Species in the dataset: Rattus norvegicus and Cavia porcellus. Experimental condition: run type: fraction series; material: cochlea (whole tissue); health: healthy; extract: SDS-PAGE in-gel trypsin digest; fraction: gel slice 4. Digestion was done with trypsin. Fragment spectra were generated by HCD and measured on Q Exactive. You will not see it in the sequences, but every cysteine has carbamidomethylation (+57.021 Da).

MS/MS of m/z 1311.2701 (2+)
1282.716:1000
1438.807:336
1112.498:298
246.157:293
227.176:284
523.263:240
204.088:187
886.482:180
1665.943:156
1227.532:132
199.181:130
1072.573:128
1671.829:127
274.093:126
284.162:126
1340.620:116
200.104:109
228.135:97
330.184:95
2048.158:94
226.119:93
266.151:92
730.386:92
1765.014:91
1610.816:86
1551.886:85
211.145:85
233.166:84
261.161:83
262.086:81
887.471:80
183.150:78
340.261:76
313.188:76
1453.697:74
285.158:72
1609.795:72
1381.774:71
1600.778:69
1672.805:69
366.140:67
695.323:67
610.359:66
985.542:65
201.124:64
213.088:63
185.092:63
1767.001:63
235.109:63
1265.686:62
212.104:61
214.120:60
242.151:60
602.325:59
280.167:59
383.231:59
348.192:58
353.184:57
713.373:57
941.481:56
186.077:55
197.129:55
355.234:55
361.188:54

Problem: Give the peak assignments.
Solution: y2 (246.16), y3 (361.19), y5 (602.33), y6 (730.39), y8 (886.48), y9 (985.54), y10 (1072.57), y12 (1282.72), y13 (1381.77), y14 (1438.81), y15 (1551.89), y16 (1665.94), y17 (1765.01), y20 (2048.16), b2 (227.18), b3 (340.26), y12-NH3 (1265.69), a2 (199.18), internal-PL-CO (183.15), internal-SP (185.09), internal-VP (197.13), internal-LS (201.12), internal-PL (211.15), internal-VN (214.12), internal-NL (228.14), internal-LF-CO (233.17), internal-FS (235.11), internal-QL (242.15), internal-LF (261.16), internal-PSV-H2O (266.15), internal-PSV (284.16), internal-NLG (285.16), internal-VVN (313.19), internal-LFS-H2O (330.18), internal-LFS (348.19), internal-PSVV (383.23), internal-PSVVNL (610.36)

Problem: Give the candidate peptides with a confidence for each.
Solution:
- LLLFSPSVVNLGVPLSVGVQLQDAR	99%

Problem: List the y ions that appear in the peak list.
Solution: y2, y3, y5, y6, y8, y9, y10, y12, y13, y14, y15, y16, y17 and y20.

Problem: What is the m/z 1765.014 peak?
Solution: You are looking at y17 at m/z 1765.014, which corresponds to the last 17 residues (VNLGVPLSVGVQLQDAR), charge 1+.

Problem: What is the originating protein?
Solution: Complement C4 (C4, P19069, Cavia porcellus), residues 23 to 47.

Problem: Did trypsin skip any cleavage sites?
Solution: There are none.